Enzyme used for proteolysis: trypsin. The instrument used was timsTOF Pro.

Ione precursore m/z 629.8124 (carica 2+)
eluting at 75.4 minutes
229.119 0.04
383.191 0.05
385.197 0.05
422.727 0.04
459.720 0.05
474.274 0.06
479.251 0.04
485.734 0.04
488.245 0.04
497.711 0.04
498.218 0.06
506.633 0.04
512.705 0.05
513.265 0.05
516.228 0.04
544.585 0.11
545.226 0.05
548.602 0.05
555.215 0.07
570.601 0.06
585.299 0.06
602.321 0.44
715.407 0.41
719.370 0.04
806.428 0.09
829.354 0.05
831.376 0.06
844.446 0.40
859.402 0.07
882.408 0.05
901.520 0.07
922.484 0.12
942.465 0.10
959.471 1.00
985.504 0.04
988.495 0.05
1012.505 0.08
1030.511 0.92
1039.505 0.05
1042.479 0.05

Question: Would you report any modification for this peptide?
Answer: The answer is no.

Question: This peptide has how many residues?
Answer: Residues: 11.

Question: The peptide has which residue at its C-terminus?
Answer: R (arginine).

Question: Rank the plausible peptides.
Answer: DLADEIQDLAR
Posterior probability: 0.99
Close rivals: none

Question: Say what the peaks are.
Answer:
959.471,y8+
1030.511,y9+
602.321,y5+
715.407,y6+
844.446,y7+
1012.505,y9-H2O+
585.299,y5-NH3+
422.727,y7++
229.119,b2+

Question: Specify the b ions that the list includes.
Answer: b2.

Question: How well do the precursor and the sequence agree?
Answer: Theoretical m/z 629.8173; mass error -7.8 ppm.

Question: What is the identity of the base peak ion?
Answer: m/z 959.471 is y8+: the last 8 residues (DEIQDLAR), charge 1+.